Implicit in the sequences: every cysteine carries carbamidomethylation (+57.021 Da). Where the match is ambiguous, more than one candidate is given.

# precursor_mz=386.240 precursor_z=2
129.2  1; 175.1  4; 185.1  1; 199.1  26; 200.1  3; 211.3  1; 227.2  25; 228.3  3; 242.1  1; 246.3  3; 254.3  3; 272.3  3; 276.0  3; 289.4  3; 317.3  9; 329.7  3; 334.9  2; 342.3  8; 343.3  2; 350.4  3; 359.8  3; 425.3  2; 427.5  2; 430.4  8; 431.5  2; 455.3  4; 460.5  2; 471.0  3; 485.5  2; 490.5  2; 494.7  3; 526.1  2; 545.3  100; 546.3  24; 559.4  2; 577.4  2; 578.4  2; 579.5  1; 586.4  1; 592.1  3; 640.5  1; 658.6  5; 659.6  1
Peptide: LLDLAAR
Est. probability: 50%
Next best: LLDIAAR (confidence 50%)
The sequence fits with Ile and with Leu.
Interpreted peaks under the best match: 175.1 y1, 199.1 a2, 227.2 b2, 246.3 y2, 317.3 y3, 329.7 y6^2, 342.3 b3, 430.4 y4, 431.5 y4 isotope, 455.3 b4, 545.3 y5, 546.3 y5 isotope, 658.6 y6, 659.6 y6 isotope

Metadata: The enzyme used for digestion was trypsin. Which instrument? LTQ Orbitrap Velos. The fragment scans are low resolution (about ±0.5 m/z).